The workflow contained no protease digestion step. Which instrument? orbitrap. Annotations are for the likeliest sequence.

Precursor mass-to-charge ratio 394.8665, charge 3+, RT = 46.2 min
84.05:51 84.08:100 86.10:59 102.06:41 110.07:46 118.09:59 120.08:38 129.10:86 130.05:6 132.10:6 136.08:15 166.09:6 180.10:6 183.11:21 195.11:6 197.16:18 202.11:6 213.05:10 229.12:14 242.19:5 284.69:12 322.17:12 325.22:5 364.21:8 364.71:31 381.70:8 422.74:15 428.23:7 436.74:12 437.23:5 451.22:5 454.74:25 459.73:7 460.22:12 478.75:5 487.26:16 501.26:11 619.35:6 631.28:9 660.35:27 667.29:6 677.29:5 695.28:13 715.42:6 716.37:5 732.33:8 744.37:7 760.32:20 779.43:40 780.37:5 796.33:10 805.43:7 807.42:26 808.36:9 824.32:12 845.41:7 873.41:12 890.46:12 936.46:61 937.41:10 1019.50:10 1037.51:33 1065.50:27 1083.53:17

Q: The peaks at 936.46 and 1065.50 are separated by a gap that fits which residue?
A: Delta = 129.04; match: glutamate (E) (residue mass 129.04).

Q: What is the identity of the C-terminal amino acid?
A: Valine, symbol V.

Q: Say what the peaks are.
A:
118.09 y1
242.19 b2
195.11 b3^2
660.35 b5
807.42 b6
936.46 b7
1065.50 b8
229.12 y2-H2O
325.22 b3-CH4SO
322.17 b5-NH3^2
459.73 b7-H2O^2
460.22 b7-NH3^2
779.43 a6
1037.51 a8
84.05 immonium E-H2O
84.08 immonium K-NH3
86.10 immonium L/I
102.06 immonium E
120.08 immonium F

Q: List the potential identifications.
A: KIM(ox)DRFEEV (prob. 99%)